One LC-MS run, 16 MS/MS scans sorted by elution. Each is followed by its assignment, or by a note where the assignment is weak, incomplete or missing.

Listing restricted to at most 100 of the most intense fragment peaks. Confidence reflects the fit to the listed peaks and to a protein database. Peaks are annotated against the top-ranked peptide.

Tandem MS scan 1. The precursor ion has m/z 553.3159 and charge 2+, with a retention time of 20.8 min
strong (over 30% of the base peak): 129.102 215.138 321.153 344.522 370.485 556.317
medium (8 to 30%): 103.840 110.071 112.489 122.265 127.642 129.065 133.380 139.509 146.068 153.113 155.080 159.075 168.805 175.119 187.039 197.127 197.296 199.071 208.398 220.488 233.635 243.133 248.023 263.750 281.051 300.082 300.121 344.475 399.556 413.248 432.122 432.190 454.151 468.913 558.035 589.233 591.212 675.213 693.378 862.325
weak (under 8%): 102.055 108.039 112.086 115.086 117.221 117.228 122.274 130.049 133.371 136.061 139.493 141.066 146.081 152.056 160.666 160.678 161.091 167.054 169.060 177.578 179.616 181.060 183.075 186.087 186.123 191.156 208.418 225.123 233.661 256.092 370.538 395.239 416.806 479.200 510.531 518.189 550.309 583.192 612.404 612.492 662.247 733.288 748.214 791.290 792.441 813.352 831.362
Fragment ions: 175.119 y1; 556.317 y5; 693.378 y6; 792.441 y7; 186.087 b2; 413.248 b4; 550.309 b5; 169.060 b2-NH3; 395.239 b4-H2O; 110.071 immonium H; 112.086 immonium R-NH3
Matches:
1. GQKVHPNGIR | probable

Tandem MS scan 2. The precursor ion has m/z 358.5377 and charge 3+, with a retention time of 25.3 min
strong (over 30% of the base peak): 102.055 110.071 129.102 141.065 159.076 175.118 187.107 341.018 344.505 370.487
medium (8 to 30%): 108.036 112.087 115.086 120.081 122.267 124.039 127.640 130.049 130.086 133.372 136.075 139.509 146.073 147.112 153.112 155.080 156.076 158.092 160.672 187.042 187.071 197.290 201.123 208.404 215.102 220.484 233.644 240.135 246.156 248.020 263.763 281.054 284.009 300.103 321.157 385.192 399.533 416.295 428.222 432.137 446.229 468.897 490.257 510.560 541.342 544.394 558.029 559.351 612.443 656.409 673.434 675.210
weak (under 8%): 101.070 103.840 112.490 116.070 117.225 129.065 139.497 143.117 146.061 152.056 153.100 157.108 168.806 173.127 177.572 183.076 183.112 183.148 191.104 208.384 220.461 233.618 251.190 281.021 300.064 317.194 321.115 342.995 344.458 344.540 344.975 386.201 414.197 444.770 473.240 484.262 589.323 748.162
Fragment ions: 147.112 y1; 416.295 y3; 544.394 y4; 673.434 y5; 187.071 b2; 386.201 b7++; 129.102 y1-H2O; 130.086 y1-NH3; 656.409 y5-NH3; 159.076 a2; 102.055 immonium E; 112.087 immonium R-NH3
Matches:
1. GEDVEKLRK | probable

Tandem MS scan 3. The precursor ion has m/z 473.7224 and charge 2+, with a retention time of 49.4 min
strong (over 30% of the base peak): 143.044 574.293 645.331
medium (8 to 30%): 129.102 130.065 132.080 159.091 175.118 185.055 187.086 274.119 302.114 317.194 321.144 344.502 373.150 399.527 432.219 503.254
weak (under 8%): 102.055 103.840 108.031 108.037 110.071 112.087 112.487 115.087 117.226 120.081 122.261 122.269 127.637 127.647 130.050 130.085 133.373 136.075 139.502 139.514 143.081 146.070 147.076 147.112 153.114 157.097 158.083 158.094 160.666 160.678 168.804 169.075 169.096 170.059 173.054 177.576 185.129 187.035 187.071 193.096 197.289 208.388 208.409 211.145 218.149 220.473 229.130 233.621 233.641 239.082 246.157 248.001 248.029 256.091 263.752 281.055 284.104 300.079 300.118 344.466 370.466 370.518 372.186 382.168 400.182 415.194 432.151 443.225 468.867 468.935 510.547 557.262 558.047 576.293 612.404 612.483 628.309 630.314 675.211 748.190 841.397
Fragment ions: 175.118 y1; 246.157 y2; 317.194 y3; 432.219 y4; 503.254 y5; 574.293 y6; 645.331 y7; 302.114 b2; 373.150 b3; 158.094 y1-NH3; 229.130 y2-NH3; 415.194 y4-NH3; 557.262 y6-NH3; 628.309 y7-NH3; 284.104 b2-H2O; 274.119 a2; 115.087 AA-CO internal; 143.081 AA internal; 187.071 AD internal; 112.087 immonium R-NH3; 159.091 immonium W
Matches:
1. DWAAADAAR | secure

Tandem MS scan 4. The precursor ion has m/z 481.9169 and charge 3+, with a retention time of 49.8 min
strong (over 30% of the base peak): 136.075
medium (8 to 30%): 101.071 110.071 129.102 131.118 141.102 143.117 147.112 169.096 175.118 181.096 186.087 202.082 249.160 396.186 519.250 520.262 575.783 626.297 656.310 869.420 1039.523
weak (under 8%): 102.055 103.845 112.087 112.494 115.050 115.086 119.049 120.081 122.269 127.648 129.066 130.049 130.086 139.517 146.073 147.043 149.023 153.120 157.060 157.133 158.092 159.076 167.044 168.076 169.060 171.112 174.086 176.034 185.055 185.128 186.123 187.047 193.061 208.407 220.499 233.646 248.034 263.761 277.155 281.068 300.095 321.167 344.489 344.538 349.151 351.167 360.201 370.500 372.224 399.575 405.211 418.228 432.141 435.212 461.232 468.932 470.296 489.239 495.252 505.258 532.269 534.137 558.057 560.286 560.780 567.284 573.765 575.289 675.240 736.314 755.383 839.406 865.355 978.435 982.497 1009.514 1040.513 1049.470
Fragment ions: no assignments
Matches: none found

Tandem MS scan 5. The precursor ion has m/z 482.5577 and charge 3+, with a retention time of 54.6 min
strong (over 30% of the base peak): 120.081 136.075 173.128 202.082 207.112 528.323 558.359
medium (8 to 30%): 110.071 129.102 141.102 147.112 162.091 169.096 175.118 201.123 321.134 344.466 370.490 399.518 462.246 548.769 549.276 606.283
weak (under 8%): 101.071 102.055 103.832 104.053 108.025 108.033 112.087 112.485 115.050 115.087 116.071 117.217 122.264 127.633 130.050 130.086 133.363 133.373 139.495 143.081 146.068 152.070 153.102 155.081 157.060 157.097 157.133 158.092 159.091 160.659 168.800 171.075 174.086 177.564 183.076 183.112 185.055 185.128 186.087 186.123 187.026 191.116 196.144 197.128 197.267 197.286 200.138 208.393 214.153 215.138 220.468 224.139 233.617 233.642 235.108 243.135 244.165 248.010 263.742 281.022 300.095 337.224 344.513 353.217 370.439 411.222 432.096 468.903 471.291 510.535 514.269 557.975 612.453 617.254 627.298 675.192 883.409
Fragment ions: 175.118 y1; 462.246 y4; 549.276 y5; 883.409 y8; 548.769 y10++; 606.283 y11++; 235.108 b2; 158.092 y1-NH3; 207.112 a2; 104.053 immonium M; 112.087 immonium R-NH3; 120.081 immonium F; 136.075 immonium Y
Matches:
1. SFDGRGNYSMGVR | secure

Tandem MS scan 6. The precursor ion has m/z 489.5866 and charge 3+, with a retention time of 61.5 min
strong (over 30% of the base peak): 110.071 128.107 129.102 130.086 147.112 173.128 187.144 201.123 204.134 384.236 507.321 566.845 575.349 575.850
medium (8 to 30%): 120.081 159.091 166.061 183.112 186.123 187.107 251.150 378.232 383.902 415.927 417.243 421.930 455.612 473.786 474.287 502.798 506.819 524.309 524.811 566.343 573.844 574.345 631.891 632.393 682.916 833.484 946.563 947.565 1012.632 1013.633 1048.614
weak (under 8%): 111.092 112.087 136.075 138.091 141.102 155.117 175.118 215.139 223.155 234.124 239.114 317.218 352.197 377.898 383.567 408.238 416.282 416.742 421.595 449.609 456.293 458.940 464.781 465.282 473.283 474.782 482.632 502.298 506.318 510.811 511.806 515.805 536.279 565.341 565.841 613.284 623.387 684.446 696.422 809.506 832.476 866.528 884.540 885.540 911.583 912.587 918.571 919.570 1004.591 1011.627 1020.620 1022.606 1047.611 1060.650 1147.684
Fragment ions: 147.112 y1; 613.284 y10++; 129.102 y1-H2O; 130.086 y1-NH3; 141.102 b3-H2O++; 110.071 immonium H; 120.081 immonium F; 136.075 immonium Y; 159.091 immonium W
Matches:
1. KLGYWAHESTFK | uncertain

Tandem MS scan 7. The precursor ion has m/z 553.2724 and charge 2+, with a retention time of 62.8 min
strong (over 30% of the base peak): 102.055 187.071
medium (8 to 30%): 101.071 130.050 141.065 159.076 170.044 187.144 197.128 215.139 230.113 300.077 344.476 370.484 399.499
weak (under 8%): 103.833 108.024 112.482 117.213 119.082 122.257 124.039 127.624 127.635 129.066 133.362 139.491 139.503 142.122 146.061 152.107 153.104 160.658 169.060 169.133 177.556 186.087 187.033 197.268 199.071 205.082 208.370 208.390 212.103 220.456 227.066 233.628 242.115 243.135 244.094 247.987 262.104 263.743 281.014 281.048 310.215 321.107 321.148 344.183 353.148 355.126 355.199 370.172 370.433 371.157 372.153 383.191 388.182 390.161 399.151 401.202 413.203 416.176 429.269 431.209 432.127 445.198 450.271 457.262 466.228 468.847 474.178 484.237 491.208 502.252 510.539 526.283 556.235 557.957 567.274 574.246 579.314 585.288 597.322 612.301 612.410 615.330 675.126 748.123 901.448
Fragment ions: 205.082 y2; 262.104 y3; 390.161 y4; 491.208 y5; 215.139 b2; 457.262 b4; 615.330 b6; 901.448 b9; 187.071 y2-H2O; 244.094 y3-H2O; 372.153 y4-H2O; 474.178 y5-NH3; 197.128 b2-H2O; 310.215 b3-H2O; 526.283 b5-H2O; 597.322 b6-H2O; 187.144 a2; 429.269 a4; 344.183 TIE internal; 388.182 SATQ internal; 401.202 IESA internal; 416.176 TQGE internal; 431.209 TIES internal; 101.071 immonium Q; 102.055 immonium E
Matches:
1. LTIESATQGEG | secure

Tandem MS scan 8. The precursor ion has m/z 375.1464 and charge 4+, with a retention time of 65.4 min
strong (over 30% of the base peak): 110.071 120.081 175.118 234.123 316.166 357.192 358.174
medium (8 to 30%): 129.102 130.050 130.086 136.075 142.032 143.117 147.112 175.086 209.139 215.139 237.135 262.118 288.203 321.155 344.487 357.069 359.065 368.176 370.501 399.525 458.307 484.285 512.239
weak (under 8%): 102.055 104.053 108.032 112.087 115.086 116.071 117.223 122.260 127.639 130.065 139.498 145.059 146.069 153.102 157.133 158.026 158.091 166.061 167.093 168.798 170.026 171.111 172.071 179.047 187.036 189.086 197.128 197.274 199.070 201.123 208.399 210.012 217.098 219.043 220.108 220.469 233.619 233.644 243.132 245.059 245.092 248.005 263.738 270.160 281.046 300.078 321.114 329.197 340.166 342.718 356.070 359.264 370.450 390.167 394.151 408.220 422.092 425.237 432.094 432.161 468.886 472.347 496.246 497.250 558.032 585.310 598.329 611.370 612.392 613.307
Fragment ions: no assignments
Matches: no reliable match

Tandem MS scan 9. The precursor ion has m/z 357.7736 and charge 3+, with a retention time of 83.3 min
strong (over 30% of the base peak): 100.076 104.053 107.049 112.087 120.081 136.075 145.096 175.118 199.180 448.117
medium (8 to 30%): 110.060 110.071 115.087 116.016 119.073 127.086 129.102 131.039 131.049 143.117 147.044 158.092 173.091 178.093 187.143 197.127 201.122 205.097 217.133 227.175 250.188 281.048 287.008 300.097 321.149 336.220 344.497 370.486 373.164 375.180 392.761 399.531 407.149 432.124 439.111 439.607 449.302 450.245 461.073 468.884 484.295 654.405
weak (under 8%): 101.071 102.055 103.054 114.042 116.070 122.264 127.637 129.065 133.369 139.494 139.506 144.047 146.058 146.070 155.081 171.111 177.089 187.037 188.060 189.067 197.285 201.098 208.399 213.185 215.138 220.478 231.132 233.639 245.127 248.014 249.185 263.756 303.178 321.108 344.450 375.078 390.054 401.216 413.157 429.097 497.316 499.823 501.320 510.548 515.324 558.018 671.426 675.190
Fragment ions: no assignments
Matches: unassigned

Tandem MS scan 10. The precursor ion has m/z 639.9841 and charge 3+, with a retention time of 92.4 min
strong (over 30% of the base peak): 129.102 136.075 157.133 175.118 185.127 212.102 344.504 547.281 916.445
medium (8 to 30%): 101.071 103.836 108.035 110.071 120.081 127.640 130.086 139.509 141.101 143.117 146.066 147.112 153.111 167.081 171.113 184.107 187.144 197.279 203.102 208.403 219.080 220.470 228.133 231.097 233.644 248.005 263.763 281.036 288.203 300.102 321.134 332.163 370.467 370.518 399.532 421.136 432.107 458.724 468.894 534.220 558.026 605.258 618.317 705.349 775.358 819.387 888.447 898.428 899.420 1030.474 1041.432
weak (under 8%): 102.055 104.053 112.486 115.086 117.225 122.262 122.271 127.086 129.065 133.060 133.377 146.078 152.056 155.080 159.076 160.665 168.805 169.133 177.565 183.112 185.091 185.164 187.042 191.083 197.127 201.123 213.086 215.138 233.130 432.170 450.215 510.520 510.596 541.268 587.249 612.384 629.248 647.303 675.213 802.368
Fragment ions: 175.118 y1; 288.203 y2; 547.281 y5; 618.317 y6; 705.349 y7; 819.387 y8; 916.445 y9; 458.724 y9++; 1030.474 y10; 185.127 b2; 332.163 b3; 605.258 b6; 775.358 b8; 888.447 b9; 802.368 y8-NH3; 898.428 y9-H2O; 899.420 y9-NH3; 450.215 y9-NH3++; 587.249 b6-H2O; 157.133 a2; 421.136 M[Oxidation]ASD internal; 104.053 immonium M
Matches:
1. AIM[Oxidation]ASDLGLNPNSAGSDIR | secure

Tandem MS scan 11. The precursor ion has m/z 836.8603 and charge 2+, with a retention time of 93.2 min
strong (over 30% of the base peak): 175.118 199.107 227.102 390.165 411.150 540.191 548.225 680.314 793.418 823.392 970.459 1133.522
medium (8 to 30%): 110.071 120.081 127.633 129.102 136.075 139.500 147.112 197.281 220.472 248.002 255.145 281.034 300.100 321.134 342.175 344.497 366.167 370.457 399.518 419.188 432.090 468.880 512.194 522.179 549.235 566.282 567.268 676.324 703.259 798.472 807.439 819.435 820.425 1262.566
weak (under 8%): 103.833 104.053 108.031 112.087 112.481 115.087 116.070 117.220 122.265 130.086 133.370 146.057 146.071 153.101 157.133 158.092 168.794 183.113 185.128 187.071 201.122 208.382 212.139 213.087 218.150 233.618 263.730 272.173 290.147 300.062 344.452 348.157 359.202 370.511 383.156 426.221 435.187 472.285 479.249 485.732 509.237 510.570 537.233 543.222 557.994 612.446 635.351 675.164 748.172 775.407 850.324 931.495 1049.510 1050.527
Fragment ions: 175.118 y1; 290.147 y2; 419.188 y3; 548.225 y4; 676.324 y5; 823.392 y6; 970.459 y7; 485.732 y7++; 1133.522 y8; 567.268 y8++; 1262.566 y9; 680.314 y10++; 411.150 b4; 540.191 b5; 703.259 b6; 850.324 b7; 158.092 y1-NH3; 522.179 b5-H2O; 383.156 a4; 512.194 a5; 199.107 PE-CO internal; 213.087 DP internal; 227.102 PE internal; 390.165 PEY internal; 537.233 PEYF internal; 112.087 immonium R-NH3; 120.081 immonium F; 136.075 immonium Y
Matches:
1. [Gln->pyro-Glu]-QSDPEYFFKEEDR | secure

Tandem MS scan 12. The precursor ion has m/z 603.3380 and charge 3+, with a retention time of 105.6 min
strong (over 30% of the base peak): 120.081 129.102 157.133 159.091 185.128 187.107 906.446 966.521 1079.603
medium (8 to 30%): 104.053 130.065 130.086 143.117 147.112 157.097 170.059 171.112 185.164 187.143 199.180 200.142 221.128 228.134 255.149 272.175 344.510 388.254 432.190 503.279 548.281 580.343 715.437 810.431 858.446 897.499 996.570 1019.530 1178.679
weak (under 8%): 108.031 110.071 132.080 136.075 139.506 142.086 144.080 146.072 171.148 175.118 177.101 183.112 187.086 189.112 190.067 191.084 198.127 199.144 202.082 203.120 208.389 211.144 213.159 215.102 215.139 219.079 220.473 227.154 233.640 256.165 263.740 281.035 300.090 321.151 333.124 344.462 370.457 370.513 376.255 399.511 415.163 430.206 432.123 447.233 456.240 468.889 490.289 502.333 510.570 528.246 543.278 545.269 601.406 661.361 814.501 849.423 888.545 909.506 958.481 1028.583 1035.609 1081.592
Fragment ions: 147.112 y1; 376.255 y3; 580.343 y5; 810.431 y7; 909.506 y8; 966.521 y9; 1079.603 y10; 1178.679 y11; 185.128 b2; 129.102 y1-H2O; 130.086 y1-NH3; 1081.592 b11-H2O; 157.133 a2; 333.124 NSM internal; 432.190 NSMV internal; 104.053 immonium M; 120.081 immonium F
Matches:
1. ALLNSMVIGVTEGFTKK | secure
Looks chimeric with: GVVVAIDKDVVLVDAGLK, charge 3, m/z 604.03; its peaks: 157.097 b2; 256.165 b3; 388.254 y4; 503.279 y5; 715.437 y7; 814.501 y8; 897.499 b9; 996.570 b10

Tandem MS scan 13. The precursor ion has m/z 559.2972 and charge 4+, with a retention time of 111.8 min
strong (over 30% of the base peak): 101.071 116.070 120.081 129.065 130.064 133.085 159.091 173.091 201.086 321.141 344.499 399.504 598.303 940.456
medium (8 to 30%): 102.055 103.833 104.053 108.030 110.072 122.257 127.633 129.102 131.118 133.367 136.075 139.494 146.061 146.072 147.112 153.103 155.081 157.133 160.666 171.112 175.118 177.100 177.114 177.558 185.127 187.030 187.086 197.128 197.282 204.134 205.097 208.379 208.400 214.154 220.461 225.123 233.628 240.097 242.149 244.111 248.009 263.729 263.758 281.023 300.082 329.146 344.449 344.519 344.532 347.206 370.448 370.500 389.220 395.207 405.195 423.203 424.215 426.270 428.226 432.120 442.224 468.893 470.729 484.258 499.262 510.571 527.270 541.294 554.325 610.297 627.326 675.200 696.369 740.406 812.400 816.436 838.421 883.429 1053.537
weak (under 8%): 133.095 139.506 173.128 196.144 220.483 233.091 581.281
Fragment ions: 175.118 y1; 347.206 y3; 484.258 y4; 598.303 y5; 812.400 y7; 883.429 y8; 442.224 y8++; 940.456 y9; 470.729 y9++; 1053.537 y10; 527.270 y10++; 242.149 b2; 426.270 b4; 554.325 b6; 740.406 b7; 233.628 y4-H2O++; 581.281 y5-NH3; 225.123 b2-NH3; 214.154 a2; 329.146 AEQ internal; 428.226 LAGW internal; 101.071 immonium Q; 102.055 immonium E; 110.072 immonium H; 159.091 immonium W
Matches:
1. IQALAGWIAEQIGADVNHATR | secure

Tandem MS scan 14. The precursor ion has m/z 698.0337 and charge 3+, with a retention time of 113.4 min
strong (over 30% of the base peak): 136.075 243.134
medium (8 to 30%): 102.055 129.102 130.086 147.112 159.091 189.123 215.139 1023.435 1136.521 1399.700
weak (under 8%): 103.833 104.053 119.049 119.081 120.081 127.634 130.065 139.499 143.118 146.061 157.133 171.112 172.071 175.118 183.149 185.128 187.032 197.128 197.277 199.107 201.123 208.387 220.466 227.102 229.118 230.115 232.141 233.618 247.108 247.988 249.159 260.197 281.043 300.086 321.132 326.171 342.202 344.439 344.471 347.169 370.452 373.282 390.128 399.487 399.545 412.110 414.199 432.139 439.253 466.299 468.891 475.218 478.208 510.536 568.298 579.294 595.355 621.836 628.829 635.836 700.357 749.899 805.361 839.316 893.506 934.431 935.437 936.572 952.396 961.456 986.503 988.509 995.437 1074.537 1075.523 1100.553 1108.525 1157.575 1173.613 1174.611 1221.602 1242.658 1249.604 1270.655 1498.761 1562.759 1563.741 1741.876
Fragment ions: 189.123 y2; 243.134 b2; 342.202 b3; 439.253 b4; 568.298 b5; 1498.761 b13; 171.112 y2-H2O; 215.139 a2; 326.171 EVP internal; 414.199 NGLE internal; 595.355 PEVLR internal; 102.055 immonium E; 104.053 immonium M; 136.075 immonium Y
Matches:
1. IEVPEVLRPYMNGLEYIG | probable

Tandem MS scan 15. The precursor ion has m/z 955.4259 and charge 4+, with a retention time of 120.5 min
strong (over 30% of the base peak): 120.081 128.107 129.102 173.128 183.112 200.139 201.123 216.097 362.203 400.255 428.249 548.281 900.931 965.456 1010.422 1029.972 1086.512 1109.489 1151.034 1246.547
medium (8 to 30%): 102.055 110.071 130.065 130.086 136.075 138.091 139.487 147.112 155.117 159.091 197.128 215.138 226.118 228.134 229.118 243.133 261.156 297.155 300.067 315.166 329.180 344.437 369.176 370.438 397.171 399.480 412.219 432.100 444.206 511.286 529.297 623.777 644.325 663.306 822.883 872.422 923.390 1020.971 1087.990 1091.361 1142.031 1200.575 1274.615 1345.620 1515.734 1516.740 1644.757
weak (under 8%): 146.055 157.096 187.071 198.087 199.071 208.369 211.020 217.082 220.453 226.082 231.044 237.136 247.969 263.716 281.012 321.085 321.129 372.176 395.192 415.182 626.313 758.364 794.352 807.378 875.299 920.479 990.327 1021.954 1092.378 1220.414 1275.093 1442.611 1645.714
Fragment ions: no assignments
Matches: no reliable match

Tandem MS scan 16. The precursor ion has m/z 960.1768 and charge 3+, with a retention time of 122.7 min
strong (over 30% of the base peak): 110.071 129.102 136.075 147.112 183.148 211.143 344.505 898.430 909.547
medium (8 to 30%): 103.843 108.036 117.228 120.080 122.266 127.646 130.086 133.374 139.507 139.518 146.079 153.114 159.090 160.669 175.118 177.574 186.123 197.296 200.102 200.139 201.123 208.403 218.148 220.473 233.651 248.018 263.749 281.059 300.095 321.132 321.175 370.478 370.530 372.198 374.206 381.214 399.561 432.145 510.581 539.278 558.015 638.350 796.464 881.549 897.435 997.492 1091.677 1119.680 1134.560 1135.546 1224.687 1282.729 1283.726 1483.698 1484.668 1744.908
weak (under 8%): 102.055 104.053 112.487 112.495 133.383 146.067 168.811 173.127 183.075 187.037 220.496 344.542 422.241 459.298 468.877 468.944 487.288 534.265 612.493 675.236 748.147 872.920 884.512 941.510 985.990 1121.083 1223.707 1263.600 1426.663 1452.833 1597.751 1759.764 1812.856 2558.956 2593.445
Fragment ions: 147.112 y1; 218.148 y2; 381.214 y3; 539.278 y5; 638.350 y6; 898.430 y8; 997.492 y9; 1134.560 y10; 1263.600 y11; 1426.663 y12; 1483.698 y13; 372.198 b4; 796.464 b8; 909.547 b9; 1119.680 b11; 1282.729 b12; 1452.833 b14; 941.510 b17++; 1121.083 b20++; 129.102 y1-H2O; 130.086 y1-NH3; 200.139 y2-H2O; 201.123 y2-NH3; 881.549 a9; 374.206 PIY internal; 487.288 IPIY internal; 102.055 immonium E; 104.053 immonium M; 110.071 immonium H; 136.075 immonium Y; 1283.726 b12 13C
Matches:
1. GGTRPITLIPIYIGYEHVMEVGTYAK | secure

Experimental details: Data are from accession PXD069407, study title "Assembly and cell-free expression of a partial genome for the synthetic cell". A multicistronic plasmid carrying several genes relevant to a synthetic cell, forming a partial minimal genome, was expressed in the recombinant PURE cell-free system. Experimental condition: material: cell-free expression reaction (PURE system); time: 16 h at 37 °C; extract: tryptic digest. Digestion protease: trypsin. Spectra from Q Exactive.